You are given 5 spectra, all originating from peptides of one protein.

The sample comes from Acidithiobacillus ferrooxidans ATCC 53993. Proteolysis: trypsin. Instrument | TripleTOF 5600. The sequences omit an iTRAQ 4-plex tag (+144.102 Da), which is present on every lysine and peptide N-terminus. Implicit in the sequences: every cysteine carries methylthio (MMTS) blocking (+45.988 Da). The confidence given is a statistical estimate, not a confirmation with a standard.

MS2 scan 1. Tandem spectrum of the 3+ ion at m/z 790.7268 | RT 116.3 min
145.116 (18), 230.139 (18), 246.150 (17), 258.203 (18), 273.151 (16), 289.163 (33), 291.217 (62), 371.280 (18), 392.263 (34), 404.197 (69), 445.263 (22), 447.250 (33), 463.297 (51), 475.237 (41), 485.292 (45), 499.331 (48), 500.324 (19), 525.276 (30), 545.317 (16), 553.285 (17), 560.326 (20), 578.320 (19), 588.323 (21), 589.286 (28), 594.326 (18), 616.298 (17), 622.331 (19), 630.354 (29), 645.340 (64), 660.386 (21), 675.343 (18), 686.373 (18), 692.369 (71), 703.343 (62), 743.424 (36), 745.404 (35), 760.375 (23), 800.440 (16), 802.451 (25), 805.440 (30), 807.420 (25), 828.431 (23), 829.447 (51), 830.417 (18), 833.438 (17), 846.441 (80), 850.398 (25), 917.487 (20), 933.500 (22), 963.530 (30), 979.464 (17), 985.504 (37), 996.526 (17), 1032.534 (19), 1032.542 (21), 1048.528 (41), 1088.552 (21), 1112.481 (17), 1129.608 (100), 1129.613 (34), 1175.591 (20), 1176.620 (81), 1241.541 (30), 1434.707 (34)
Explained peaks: 246.150 y2; 645.340 y5; 760.375 y6; 1032.542 y7; 1129.613 y8; 289.163 b2; 475.237 b3; 588.323 b4; 703.343 b5; 850.398 b6; 979.464 b7; 1241.541 b9; 447.250 a3; 560.326 a4
Top candidate: GSWLDFEFDPKDHVYAR
ID confidence: confident
Likely interfering peptide: ILQMDTPFTQDQINDATK (3+, m/z 789.74): 463.297 y3; 499.331 b3; 578.320 y4; 805.440 y6; 846.441 b6; 933.500 y7; 1048.528 y8

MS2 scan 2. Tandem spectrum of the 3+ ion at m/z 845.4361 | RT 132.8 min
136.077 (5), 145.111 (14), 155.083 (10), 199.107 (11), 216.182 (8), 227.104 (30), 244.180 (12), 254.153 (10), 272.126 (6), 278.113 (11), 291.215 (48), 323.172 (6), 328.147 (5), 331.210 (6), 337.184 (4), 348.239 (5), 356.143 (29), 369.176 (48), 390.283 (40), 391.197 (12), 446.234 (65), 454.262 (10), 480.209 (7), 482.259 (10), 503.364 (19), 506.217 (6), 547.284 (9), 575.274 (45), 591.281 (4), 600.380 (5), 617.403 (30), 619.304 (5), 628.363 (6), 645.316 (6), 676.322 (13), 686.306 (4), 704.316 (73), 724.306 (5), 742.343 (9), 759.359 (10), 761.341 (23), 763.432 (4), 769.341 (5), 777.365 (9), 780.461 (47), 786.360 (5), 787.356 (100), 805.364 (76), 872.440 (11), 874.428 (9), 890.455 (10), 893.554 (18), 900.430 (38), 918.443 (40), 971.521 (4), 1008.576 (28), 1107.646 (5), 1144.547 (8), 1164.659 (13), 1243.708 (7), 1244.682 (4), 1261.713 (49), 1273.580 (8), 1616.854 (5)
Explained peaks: 291.215 y1; 390.283 y2; 503.364 y3; 617.403 y4; 780.461 y5; 893.554 y6; 1008.576 y7; 1107.646 y8; 1164.659 y9; 1261.713 y10; 1616.854 y13; 244.180 b1; 331.210 b2; 446.234 b3; 575.274 b4; 704.316 b5; 805.364 b6; 918.443 b7; 1144.547 b9; 1273.580 b10; 600.380 y4-NH3; 763.432 y5-NH3; 1243.708 y10-H2O; 1244.682 y10-NH3; 971.521 y16-H2O 2+; 686.306 b5-H2O; 787.356 b6-H2O; 900.430 b7-H2O; 216.182 a1; 547.284 a4; 676.322 a5; 777.365 a6; 890.455 a7; 278.113 internal YN; 356.143 internal PEE; 369.176 internal PGVD; 391.197 internal IYN; 482.259 internal PGVDI; 506.217 internal DIYN; 645.316 internal PGVDIY; 136.077 imm. Y
Top candidate: VSDEETLPEEPGVDIYNLVK
ID confidence: confident

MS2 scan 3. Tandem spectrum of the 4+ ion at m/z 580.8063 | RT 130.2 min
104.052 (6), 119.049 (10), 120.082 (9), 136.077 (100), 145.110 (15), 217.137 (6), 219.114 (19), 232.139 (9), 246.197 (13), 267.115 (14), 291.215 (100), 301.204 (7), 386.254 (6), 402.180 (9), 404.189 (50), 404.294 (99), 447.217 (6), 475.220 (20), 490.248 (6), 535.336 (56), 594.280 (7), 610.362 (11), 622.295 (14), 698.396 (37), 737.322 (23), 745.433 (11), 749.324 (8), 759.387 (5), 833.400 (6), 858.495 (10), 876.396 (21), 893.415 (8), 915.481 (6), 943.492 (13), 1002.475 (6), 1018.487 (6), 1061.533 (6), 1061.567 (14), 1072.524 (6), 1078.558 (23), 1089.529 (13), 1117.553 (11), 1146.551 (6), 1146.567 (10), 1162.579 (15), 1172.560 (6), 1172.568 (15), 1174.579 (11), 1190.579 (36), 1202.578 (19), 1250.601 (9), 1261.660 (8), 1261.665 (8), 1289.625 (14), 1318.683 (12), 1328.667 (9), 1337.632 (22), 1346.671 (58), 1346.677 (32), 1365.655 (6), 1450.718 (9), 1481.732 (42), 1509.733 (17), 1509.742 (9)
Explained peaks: 291.215 y1; 404.294 y2; 535.336 y3; 698.396 y4; 232.139 b1; 404.189 b3; 475.220 b4; 622.295 b5; 737.322 b6; 893.415 b7; 447.217 b7 2+; 1089.529 b9; 1190.579 b10; 1346.677 b12; 1509.742 b13; 876.396 b7-NH3; 1072.524 b9-NH3; 1172.568 b10-H2O; 1328.667 b12-H2O; 1318.683 a12; 104.052 imm. M; 120.082 imm. F; 136.077 imm. Y
Top candidate: SGDAFDRPVTVGYLYMLK
ID confidence: confident

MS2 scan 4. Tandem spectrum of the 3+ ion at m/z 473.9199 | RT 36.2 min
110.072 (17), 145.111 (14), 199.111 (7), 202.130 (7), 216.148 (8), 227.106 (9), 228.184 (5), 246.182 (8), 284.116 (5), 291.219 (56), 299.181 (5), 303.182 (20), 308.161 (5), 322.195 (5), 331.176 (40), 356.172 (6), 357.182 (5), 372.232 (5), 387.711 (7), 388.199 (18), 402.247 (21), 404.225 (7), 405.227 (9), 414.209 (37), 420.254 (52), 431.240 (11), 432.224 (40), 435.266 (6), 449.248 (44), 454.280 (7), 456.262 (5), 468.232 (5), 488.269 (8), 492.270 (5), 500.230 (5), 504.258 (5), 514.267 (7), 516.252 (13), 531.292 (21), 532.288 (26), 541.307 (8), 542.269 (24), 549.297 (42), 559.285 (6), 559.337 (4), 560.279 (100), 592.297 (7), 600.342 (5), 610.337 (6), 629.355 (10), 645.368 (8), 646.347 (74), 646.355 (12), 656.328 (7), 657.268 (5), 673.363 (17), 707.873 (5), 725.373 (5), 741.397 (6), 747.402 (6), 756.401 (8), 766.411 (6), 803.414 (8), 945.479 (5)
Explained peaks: 291.219 y1; 420.254 y2; 549.297 y3; 646.355 y4; 747.402 y5; 202.130 b1; 331.176 b2; 432.224 b3; 560.279 b4; 673.363 b5; 402.247 y2-H2O; 531.292 y3-H2O; 414.209 b3-H2O; 542.269 b4-H2O; 656.328 b5-NH3; 756.401 b6-H2O; 303.182 a2; 404.225 a3; 532.288 a4; 645.368 a5
Top candidate: GETQLTPEEK
ID confidence: confident

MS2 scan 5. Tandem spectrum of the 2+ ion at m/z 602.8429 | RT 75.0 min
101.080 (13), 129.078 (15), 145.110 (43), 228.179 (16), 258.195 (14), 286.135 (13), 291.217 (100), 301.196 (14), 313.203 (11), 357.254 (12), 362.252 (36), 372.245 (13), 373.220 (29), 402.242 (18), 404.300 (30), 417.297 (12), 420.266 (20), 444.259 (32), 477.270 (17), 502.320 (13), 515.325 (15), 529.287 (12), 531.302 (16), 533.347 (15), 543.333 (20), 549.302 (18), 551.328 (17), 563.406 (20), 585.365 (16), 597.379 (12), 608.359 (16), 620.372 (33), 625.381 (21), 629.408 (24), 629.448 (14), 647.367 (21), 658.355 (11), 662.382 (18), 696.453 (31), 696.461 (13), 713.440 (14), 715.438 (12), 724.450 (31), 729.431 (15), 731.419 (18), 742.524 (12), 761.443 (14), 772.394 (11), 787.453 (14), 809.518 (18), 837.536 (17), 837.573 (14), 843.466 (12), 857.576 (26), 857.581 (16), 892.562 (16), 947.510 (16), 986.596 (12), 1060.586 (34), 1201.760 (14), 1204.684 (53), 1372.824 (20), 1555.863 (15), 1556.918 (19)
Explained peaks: 291.217 y1; 549.302 y3; 662.382 y4; 761.443 y5; 947.510 y7; 258.195 b1; 373.220 b2; 444.259 b3; 543.333 b4; 402.242 y2-H2O; 145.110 whole tag
Top candidate: LDAVLEEK
ID confidence: confident

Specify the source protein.
DNA-directed RNA polymerase subunit beta (rpoB, B5ELX2).

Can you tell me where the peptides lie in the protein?
GSWLDFEFDPKDHVYAR (187-203), VSDEETLPEEPGVDIYNLVK (745-764), GETQLTPEEK (900-909), LDAVLEEK (1047-1054), SGDAFDRPVTVGYLYMLK (1236-1253).

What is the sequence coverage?
Covered residues: 73/1362 (5%).